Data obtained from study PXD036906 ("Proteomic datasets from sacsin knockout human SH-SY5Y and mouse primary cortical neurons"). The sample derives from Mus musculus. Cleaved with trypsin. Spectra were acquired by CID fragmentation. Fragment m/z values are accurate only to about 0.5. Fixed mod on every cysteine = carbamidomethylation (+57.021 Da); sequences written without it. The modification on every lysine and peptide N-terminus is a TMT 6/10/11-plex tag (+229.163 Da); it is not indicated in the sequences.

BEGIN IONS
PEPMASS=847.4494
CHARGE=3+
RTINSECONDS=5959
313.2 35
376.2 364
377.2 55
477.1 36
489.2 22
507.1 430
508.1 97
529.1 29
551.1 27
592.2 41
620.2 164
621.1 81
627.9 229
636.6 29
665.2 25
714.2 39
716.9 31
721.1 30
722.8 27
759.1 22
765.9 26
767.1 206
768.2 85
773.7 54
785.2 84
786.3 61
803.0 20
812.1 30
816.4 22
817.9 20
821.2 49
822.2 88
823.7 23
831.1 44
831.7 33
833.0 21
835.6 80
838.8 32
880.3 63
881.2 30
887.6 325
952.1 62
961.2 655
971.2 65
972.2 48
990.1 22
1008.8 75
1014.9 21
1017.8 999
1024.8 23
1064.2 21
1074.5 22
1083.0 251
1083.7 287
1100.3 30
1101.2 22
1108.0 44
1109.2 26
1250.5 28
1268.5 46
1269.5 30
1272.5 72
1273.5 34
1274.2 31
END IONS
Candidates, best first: {"N(deam)GQLAASVETAGDSELFLMK": "85%"}
PTMs: deamidation on N1
Chemical formula: C105[13C]8H184N24[15N]2O37S
Bonds covered: 10 of 19
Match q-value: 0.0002
Protein: Fascin (Fscn1, Q61553)
Measured neutral mass: 2539.326 Da
Peak labels:
376.2 → y1
507.1 → y2
620.2 → y3
880.3 → y5
1268.5 → y9
714.2 → b5
1100.3 → b9
1272.5 → b11
665.2 → b12²⁺
722.8 → b13²⁺
887.6 → b16²⁺
961.2 → b17²⁺
1017.8 → b18²⁺
1083.0 → b19²⁺
1250.5 → y9-H2O
627.9 → b11-H2O²⁺
785.2 → b6 or y12²⁺
822.2 → b15-H2O²⁺ or b15-NH3²⁺
377.2 → y1+i
508.1 → y2+i
621.1 → y3+i
881.2 → y5+i
1101.2 → b9+i
1269.5 → y9+i
1273.5 → b11+i